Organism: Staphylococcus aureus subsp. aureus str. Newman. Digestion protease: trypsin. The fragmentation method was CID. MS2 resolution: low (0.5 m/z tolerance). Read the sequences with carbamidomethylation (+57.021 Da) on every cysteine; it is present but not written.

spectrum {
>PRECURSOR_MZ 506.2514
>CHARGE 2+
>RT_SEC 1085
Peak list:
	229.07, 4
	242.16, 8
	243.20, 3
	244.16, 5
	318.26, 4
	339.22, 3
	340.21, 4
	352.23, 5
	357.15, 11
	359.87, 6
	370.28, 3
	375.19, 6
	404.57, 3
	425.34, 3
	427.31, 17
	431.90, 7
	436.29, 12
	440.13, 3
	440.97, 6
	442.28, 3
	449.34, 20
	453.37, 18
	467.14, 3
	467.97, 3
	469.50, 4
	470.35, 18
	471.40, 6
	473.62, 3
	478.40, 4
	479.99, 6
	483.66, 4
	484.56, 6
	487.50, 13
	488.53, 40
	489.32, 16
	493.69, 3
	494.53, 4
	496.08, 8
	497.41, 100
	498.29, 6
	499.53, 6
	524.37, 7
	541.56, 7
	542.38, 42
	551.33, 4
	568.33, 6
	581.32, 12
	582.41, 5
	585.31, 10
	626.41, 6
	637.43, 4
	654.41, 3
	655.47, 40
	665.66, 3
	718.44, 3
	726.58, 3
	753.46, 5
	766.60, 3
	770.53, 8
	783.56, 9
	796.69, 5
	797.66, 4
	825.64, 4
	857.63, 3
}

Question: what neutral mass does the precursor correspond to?
1010.488 Da; that is (m/z − 1.00728) times 2.

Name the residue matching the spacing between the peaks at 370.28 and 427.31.
The spacing of 57.03 matches glycine (G), whose residue mass is 57.02.

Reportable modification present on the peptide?
Reportable modification: yes; a heavy SILAC label on K10.

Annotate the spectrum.
y(2) +SK[Label:13C(6)15N(2)] at 242.16, y(3) +Q at 370.28, y(4) +G at 427.31, y(5) +D at 542.38, y(6) +L at 655.47, y(7) +Q at 783.56, y(8)++ +N at 449.34, b(4) at 357.15, b(5) +L at 470.35, b(6) +D at 585.31, b(8) +GQ at 770.53, y(5)-H2O at 524.37, y(6)-H2O at 637.43, b(4)-H2O at 339.22, b(4)-NH3 at 340.21, b(5)-NH3 at 453.37, b(6)-NH3 at 568.33, b(8)-NH3 at 753.46, precursor-H2O++ at 497.41, b(5) M+1 at 471.40

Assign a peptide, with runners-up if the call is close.
1. GGNQLDGQSK[Label:13C(6)15N(2)] (secure)